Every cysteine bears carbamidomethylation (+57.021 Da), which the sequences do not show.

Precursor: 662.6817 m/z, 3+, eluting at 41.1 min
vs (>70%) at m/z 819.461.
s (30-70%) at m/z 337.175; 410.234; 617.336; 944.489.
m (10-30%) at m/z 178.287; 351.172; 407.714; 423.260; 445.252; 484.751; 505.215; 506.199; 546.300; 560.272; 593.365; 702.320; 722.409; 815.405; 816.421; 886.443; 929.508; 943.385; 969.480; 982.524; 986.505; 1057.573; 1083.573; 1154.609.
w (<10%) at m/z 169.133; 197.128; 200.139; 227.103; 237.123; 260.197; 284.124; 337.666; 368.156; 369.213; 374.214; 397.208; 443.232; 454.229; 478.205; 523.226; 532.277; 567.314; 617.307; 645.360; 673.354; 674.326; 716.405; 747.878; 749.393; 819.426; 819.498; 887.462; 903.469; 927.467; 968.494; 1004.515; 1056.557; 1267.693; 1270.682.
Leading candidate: QAADHPVIATYPEGLYLK, high, 99%
Chemical formula: C92H140N22O27 | Theoretical neutral mass: 1985.0258 Da | Mass error: -1.3 ppm | Bonds covered: 10 of 17 | Organism: Escherichia coli | Order not shown by the fragments: Q1-H5, P6-V7, G14-L15, L17-K18
Fragment annotation:
819.46: y7+
410.23: y7++
702.32: b7-NH3+
351.17: b7-H2O++
505.22: b5-H2O+
593.37: y5+
815.41: b8-NH3+
982.52: y8+
722.41: y6+
986.51: b10-H2O+
506.20: b5-NH3+
886.44: b9-NH3+
560.27: internal-PEGLY
1154.61: y10+
423.26: y3+
407.71: b8-H2O++
1083.57: y9+
397.21: internal-PEGL
673.35: internal-PEGLYL
645.36: internal-PVIATY
523.23: b5+
443.23: b9-H2O++
1267.69: y11+
284.12: internal-PEG
1004.52: b10+
368.16: b4-H2O+
903.47: b9+
169.13: internal-PV-CO
260.20: y2+
227.10: internal-PE
197.13: internal-PV

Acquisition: The sample material stems from Escherichia coli. Conditions of this sample: run type: fraction series; strain: K12; material: affinity pull-down eluate from cell lysate; genotype: SPA-tagged nusG; treatment: anti-FLAG pull-down, bait NusG; extract: sulfo-SDA crosslinked tryptic peptides, peptide size exclusion fraction; fraction: SEC fraction 08. Cleavage enzyme: trypsin. Acquired on Orbitrap Fusion Lumos.